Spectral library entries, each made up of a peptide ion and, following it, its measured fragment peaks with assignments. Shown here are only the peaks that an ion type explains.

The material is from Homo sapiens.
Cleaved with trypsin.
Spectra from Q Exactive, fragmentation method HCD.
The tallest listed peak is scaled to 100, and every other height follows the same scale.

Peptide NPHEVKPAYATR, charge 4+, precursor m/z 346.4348
110.072 (int. 14.31) immonium H,
136.076 (int. 100.00) immonium Y,
141.103 (int. 17.00) int PA-CO,
158.093 (int. 4.35) y1-NH3,
169.097 (int. 12.55) int PA,
175.120 (int. 28.88) y1,
235.119 (int. 15.15) int PH,
239.114 (int. 5.08) int HE-CO,
259.142 (int. 4.06) y2-NH3,
267.108 (int. 11.15) int HE,
268.143 (int. 4.67) b7³⁺,
276.168 (int. 46.80) y2,
329.194 (int. 5.41) y3-H2O,
339.684 (int. 4.53) y6²⁺,
391.213 (int. 5.80) y10³⁺,
391.547 (int. 6.19) y10³⁺ isotope,
423.566 (int. 3.58) y11³⁺,
510.266 (int. 25.88) y4,
563.299 (int. 3.75) y5-H2O,
581.305 (int. 15.97) y5,
586.316 (int. 3.61) y10²⁺,
678.360 (int. 21.56) y6
Reliability: 99%

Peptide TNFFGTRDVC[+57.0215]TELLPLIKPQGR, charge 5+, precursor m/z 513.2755
183.149 (int. 40.28) int LP-CO,
211.144 (int. 42.19) int LP,
216.098 (int. 32.96) b2,
226.119 (int. 2.62) int PQ,
229.130 (int. 2.05) y4²⁺,
231.098 (int. 2.64) int TE,
242.186 (int. 7.27) int IK,
293.176 (int. 6.81) y5²⁺,
303.527 (int. 22.90) y8³⁺,
324.228 (int. 11.48) int LLP,
349.718 (int. 2.37) y6²⁺,
363.168 (int. 13.04) b3,
391.129 (int. 2.28) int C[+57.0215]TE,
406.259 (int. 12.26) y7²⁺,
440.226 (int. 3.92) y4-NH3,
454.787 (int. 100.00) y8²⁺,
457.251 (int. 81.84) y4,
511.329 (int. 4.10) y9²⁺,
519.751 (int. 2.22) b9²⁺,
567.874 (int. 3.09) y10²⁺,
585.346 (int. 37.72) y5,
698.432 (int. 47.29) y6,
811.512 (int. 15.94) y7,
908.565 (int. 10.98) y8,
939.429 (int. 3.57) b8,
1038.504 (int. 9.84) b9,
1198.544 (int. 2.68) b10,
1428.607 (int. 15.08) b12
Reliability: 99%